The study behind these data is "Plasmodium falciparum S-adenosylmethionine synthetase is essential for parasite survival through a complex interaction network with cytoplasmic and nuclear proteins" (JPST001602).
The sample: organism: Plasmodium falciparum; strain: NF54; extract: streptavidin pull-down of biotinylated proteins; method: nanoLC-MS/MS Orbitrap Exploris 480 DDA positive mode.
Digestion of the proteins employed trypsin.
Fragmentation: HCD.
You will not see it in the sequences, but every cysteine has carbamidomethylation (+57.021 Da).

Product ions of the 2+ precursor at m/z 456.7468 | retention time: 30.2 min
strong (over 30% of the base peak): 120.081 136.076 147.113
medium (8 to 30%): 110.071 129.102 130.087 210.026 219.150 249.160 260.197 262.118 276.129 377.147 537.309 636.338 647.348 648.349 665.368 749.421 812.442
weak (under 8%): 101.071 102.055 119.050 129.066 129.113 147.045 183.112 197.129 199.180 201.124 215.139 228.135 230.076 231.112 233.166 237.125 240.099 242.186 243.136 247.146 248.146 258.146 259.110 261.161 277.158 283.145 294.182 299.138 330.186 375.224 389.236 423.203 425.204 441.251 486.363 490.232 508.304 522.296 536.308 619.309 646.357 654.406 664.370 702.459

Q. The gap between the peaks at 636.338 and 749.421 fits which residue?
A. The two peaks differ by 113.083; this matches leucine or isoleucine (L/I), residue mass 113.084.

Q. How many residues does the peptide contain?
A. Its length is 7 residues.

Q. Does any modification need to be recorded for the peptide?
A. The answer is no.

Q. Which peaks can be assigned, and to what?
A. 147.113 [y1 +K], 260.197 [y2 +L], 375.224 [y3 +D], 522.296 [y4 +F], 636.338 [y5 +N], 749.421 [y6 +L], 277.158 [b2 +YL], 129.102 [y1-18], 130.087 [y1-17], 242.186 [y2-18], 619.309 [y5-17], 249.160 [a2], 228.135 [int(LN)], 262.118 [int(NF)], 377.147 [int(NFD)], 490.232 [int(LNFD)], 120.081 [Imm-F], 136.076 [Imm-Y]

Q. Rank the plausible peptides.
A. YLNFDLK
Probability correct: 99%

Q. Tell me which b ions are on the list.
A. b2.

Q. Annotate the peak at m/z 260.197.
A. m/z 260.197: y2, the last 2 residues (LK), charge 1+.